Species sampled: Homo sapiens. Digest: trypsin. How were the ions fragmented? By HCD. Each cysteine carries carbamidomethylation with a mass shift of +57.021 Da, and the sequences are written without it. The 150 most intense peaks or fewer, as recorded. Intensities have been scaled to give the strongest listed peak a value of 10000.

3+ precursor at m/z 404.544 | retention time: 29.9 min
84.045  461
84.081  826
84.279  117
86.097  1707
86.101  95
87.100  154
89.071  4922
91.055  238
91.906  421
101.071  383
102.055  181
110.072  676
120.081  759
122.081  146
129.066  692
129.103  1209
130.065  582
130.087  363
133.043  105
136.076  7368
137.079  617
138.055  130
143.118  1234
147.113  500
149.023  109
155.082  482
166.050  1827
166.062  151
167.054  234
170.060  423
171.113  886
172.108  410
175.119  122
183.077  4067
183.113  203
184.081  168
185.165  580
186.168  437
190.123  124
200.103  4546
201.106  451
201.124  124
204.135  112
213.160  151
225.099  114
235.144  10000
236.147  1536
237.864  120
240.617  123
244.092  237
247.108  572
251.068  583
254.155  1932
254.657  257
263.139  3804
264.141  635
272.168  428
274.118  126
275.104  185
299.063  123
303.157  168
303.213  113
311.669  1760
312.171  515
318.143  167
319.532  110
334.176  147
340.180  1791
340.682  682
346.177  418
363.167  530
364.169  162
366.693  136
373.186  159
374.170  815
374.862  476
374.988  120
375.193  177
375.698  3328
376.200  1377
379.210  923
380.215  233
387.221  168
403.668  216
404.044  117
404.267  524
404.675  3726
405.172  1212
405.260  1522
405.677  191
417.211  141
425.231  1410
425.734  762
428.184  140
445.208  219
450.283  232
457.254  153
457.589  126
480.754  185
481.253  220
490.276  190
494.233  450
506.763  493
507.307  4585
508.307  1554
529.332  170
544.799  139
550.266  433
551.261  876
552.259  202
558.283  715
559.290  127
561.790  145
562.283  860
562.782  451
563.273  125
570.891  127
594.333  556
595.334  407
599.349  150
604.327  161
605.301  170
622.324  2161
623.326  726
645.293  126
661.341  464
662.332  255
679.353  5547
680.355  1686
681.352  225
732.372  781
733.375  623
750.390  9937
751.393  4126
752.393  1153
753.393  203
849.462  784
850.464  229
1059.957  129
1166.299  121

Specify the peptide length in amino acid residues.
11 residues.

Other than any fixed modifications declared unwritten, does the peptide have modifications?
Yes. On the peptide: deamidation on N7.

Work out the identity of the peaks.
- internal-YV-CO, 235.144
- y7, 750.390
- Imm-Y, 136.076
- y6, 679.353
- y4, 507.307
- b2, 200.103
- y7 13C, 751.393
- b2-NH3, 183.077
- internal-YV, 263.139
- y7++, 375.698
- y5, 622.324
- y4++, 254.155
- y6++, 340.180
- y5++, 311.669
- y6 13C, 680.355
- y4 13C, 508.307
- internal-YV-CO 13C, 236.147
- y8++, 425.231
- y7++ 13C, 376.200
- internal-VA-CO, 143.118
- y1-H2O, 129.103
- y7 13C2, 752.393
- internal-VA, 171.113
- y10-NH3++, 562.283
- Imm-K-NH3, 84.081
- y8, 849.462
- y8++ 13C, 425.734
- Imm-F, 120.081
- y5 13C, 623.326
- internal-AG, 129.066
- y6++ 13C, 340.682
- internal-YV 13C, 264.141
- Imm-Y 13C, 137.079
- b3, 363.167
- y5++ 13C, 312.171
- y1, 147.113
- y9++, 506.763
- Imm-Q-NH3, 84.045
- b2 13C, 201.106
- y10-NH3++ 13C, 562.782
- a2, 172.108
- Imm-Q, 101.071
- y1-NH3, 130.087
- y4++ 13C, 254.657
- y6-NH3, 662.332
- internal-AGN(deam), 244.092
- y3, 450.283
- y8 13C, 850.464
- b4-NH3, 445.208
- y7 13C3, 753.393
- y4-NH3, 490.276
- y5-NH3, 605.301
- y5-NH3++, 303.157
- b2-NH3 13C, 184.081
- b3 13C, 364.169
- internal-YVA, 334.176
- y2, 303.213

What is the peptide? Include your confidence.
AQYVAGN(deam)GFRK
Confidence: confident
Competing matches: -

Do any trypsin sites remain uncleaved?
The peptide has 1, after R10.

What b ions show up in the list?
b2 and b3.

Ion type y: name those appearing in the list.
y1, y2, y3, y4, y5, y6, y7, y8 and y9.

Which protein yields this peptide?
Anaphase-promoting complex subunit 4 (ANAPC4, Q9UJX5), residues 719 to 729.